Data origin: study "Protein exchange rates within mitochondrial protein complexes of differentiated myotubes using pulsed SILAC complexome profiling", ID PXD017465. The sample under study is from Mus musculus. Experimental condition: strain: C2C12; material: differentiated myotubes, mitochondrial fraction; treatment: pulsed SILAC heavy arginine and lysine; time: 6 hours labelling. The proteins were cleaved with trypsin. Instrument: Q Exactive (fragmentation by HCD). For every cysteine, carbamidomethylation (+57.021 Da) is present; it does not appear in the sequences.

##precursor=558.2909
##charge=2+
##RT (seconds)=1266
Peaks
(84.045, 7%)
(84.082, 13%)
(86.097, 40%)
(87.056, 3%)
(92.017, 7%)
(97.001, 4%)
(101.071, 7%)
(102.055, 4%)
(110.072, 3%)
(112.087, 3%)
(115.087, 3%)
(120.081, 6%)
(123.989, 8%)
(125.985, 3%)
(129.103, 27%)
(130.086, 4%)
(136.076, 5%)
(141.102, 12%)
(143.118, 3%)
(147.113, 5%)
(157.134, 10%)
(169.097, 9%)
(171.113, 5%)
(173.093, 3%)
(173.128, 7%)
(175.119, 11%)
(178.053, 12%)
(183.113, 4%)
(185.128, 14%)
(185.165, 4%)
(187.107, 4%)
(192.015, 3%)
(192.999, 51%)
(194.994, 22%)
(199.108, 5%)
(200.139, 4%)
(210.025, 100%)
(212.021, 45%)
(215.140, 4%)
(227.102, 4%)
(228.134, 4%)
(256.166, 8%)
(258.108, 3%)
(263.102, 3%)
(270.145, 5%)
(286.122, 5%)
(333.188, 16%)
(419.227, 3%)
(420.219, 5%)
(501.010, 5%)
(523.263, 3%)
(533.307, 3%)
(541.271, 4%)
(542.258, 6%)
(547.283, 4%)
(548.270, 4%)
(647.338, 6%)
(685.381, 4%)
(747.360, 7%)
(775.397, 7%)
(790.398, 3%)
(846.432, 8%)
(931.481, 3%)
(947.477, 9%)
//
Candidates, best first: {"APTAQVESFR[+10.0083]": 0.90}
Modifications: a heavy SILAC label on R10
Elemental formula: C42[13C]6H76N10[15N]4O16
Calculated mass: 1114.5646 Da
Explained intensity: 16%
From protein: Tenascin (Tnc, Q80YX1)
Position in protein: 1641-1650
Organism: Mus musculus
Neutral mass: 1114.567 Da
Ion assignments:
m/z 185.13: y1
m/z 141.10: a2
m/z 947.48: y8
m/z 169.10: b2
m/z 846.43: y7
m/z 775.40: y6
m/z 84.05: imm. E-H2O
m/z 101.07: imm. Q
m/z 120.08: imm. F
m/z 647.34: y5
m/z 270.15: b3
m/z 548.27: y4
m/z 102.06: imm. E
m/z 419.23: y3